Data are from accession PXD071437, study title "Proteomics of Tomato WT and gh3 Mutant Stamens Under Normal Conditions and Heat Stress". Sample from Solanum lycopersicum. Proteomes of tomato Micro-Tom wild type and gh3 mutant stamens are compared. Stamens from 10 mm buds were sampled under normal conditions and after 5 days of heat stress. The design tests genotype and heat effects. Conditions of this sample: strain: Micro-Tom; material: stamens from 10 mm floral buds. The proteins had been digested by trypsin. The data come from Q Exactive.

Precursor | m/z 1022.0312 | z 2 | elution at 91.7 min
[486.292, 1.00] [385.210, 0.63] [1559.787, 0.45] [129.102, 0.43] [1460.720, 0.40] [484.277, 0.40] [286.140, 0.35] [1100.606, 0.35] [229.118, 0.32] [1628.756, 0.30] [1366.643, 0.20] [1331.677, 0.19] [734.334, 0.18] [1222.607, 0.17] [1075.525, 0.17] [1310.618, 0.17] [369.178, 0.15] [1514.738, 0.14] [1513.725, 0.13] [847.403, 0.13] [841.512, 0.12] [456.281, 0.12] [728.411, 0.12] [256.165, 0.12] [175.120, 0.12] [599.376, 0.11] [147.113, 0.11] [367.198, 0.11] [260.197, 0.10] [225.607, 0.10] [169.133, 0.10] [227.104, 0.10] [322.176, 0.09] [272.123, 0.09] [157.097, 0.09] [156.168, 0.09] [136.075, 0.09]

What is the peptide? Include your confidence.
VGVEVVEC[Carbamidomethyl]AC[Carbamidomethyl]VIELPELK, 0.99

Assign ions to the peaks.
129.102 a2; 147.113 y1; 157.097 b2; 227.104 PE internal; 229.118 VE internal; 256.165 b3; 260.197 y2; 286.140 GVE internal; 367.198 b4-H2O; 385.210 b4; 456.281 a5; 484.277 b5; 486.292 y4; 599.376 y5; 728.411 y6; 841.512 y7; 1100.606 y9; 1331.677 y11; 1460.720 y12; 1559.787 y13

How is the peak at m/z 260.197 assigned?
Peak m/z 260.197 -> y2: the last 2 residues (LK), charge 1+.